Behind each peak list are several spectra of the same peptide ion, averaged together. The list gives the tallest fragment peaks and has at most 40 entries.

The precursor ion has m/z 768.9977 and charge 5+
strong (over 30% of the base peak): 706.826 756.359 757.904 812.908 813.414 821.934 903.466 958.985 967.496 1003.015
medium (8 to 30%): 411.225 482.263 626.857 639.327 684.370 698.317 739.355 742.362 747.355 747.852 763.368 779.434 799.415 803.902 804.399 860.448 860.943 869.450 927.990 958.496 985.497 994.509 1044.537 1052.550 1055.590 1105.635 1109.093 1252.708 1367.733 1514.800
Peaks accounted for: {"y(3)": 411.225, "y(4)": 482.263, "y(11)^2": 626.857, "y(12)^2": 684.370, "b(13)-NH3^2": 698.317, "b(13)^2": 706.826, "b(14)-H2O^2": 747.355, "b(14)-NH3^2": 747.852, "b(14)^2": 756.359, "y(13)^2": 757.904, "y(7)": 779.434, "b(15)-H2O^2": 803.902, "b(15)-H2O^2+i": 804.399, "b(15)^2": 812.908, "y(14)-NH3^2": 813.414, "y(14)^2": 821.934, "b(16)-H2O^2": 860.448, "b(16)-H2O^2+i": 860.943, "b(16)^2": 869.450, "y(15)^2": 903.466, "y(16)-H2O^2": 958.496, "y(16)-NH3^2": 958.985, "y(16)^2": 967.496, "y(17)-NH3^2": 994.509, "y(17)^2": 1003.015, "y(18)^2": 1052.550, "y(10)": 1105.635, "y(19)^2": 1109.093, "y(11)": 1252.708, "y(12)": 1367.733, "y(13)": 1514.800}
Top candidate: FTNTSGFANKTQDVLLVAQYQFDFGLRPSIAYTK (prob. 90%)
Mods: none
Formula: C177H266N44O52
Calculated monoisotopic mass: 3839.9523 Da
Matched intensity: 89%
Protein match: Outer membrane porin F (ompF, P02931)
Position in protein: 266-299
Taxon: Escherichia coli
Order not fixed by the main ion series: F1-D13, G25-R27, P28-I30, Y32-K34

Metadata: The sample was sourced from Escherichia coli. Fragmentation technique: HCD.